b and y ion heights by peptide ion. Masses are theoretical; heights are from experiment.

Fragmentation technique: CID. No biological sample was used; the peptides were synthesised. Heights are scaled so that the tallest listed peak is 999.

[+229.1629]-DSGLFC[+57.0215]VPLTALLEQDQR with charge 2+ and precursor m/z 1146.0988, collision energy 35
345.197; 60 "b1"
432.229; 40 "b2"
489.251; 80 "b3"
546.263; 70 "y4"
602.335; 200 "b4"
675.306; 70 "y5"
749.403; 200 "b5"
788.390; 80 "y6"
901.474; 80 "y7"
901.977; 20 "y15++"
909.434; 450 "b6"
972.511; 100 "y8"
1008.502; 589 "b7"
1073.559; 90 "y9"
1105.555; 20 "b8"
1186.643; 20 "y10"
1218.639; 80 "b9"
1283.695; 999 "y11"
1319.687; 50 "b10"
1382.764; 170 "y12"
1390.724; 60 "b11"
1503.808; 90 "b12"
1542.794; 190 "y13"
1616.892; 80 "b13"
1689.863; 150 "y14"
1745.935; 90 "b14"
1802.947; 30 "y15"
1859.968; 40 "y16"
1873.993; 20 "b15"
1947.000; 120 "y17"
1989.020; 300 "b16"

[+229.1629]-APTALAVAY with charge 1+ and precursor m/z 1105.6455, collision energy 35
499.308; 40 "b3"
570.345; 150 "b4"
683.429; 350 "b5"
754.466; 699 "b6"
805.445; 60 "y8"
853.534; 999 "b7"
924.572; 809 "b8"

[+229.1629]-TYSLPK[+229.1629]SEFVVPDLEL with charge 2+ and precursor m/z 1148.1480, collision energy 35
494.281; 20 "b2"
581.313; 60 "b3"
586.308; 110 "y5"
682.895; 90 "b8++"
685.377; 30 "y6"
694.397; 70 "b4"
805.963; 579 "b10++"
855.498; 999 "b11++"
857.995; 40 "y13++"
901.511; 30 "y14++"
961.537; 380 "b13++"
1018.079; 60 "b14++"
1060.556; 20 "y9"
1235.740; 10 "b7"
1364.783; 30 "b8"
1601.899; 20 "y12"
1610.919; 30 "b10"
1709.988; 80 "b11"

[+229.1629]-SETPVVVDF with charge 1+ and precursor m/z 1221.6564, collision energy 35
446.245; 90 "b2"
547.292; 220 "b3"
644.345; 10 "b4"
675.371; 30 "y6"
743.414; 320 "b5"
776.419; 10 "y7"
842.482; 589 "b6"
941.551; 529 "b7"
1056.578; 999 "b8"

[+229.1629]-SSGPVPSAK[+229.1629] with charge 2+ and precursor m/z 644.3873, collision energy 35
317.202; 143 "b1"
365.737; 33 "y5++"
376.276; 472 "y1"
404.234; 176 "b2"
414.263; 11 "y6++"
447.313; 165 "y2"
461.256; 165 "b3"
486.290; 99 "y8++"
534.345; 110 "y3"
558.308; 340 "b4"
631.398; 999 "y4"
657.377; 417 "b5"
730.466; 88 "y5"
754.430; 33 "b6"
827.519; 154 "y6"
841.462; 66 "b7"
884.540; 209 "y7"
912.499; 143 "b8"
971.572; 230 "y8"

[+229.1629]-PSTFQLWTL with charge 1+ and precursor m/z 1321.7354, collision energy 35
414.255; 67 "b2"
515.303; 178 "b3"
662.371; 178 "b4"
790.430; 733 "b5"
807.440; 22 "y6"
903.514; 999 "b6"
1089.593; 488 "b7"
1190.641; 311 "b8"

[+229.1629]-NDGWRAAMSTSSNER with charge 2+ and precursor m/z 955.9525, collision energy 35
344.213; 20 "b1"
459.240; 150 "b2"
592.269; 20 "y5"
693.316; 20 "y6"
702.341; 10 "b4"
726.836; 999 "y13++"
780.348; 40 "y7"
784.350; 30 "y14++"
804.375; 20 "b13++"
858.442; 30 "b5"
868.897; 100 "b14++"
911.389; 60 "y8"
929.479; 30 "b6"
982.426; 40 "y9"
1053.463; 90 "y10"
1131.557; 20 "b8"
1452.665; 80 "y13"
1736.786; 60 "b14"

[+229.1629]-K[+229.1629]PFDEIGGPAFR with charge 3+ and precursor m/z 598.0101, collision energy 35
175.119; 20 "y1"
245.642; 10 "y4++"
294.218; 90 "b1++"
342.744; 10 "b2++"
359.206; 10 "y7++"
416.278; 40 "b3++"
473.792; 999 "b4++"
490.277; 30 "y4"
538.313; 300 "b5++"
547.299; 40 "y5"
554.775; 20 "y10++"
587.428; 120 "b1"
604.320; 110 "y6"
623.366; 50 "b7++"
651.877; 150 "b8++"
700.403; 60 "b9++"
717.404; 110 "y7"
735.922; 250 "b10++"
809.456; 80 "b11++"
846.447; 350 "y8"
946.576; 10 "b4"
961.474; 30 "y9"
1205.595; 140 "y11"

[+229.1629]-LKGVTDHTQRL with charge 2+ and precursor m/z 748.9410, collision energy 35
343.254; 266 "b1"
385.201; 100 "y6++"
471.349; 233 "b2"
513.770; 67 "y9++"
528.371; 300 "b3"
627.439; 333 "b4"
654.368; 67 "y5"
683.394; 766 "b10++"
728.487; 366 "b5"
870.443; 533 "y7"
969.511; 166 "y8"
1026.533; 433 "y9"
1154.628; 999 "y10"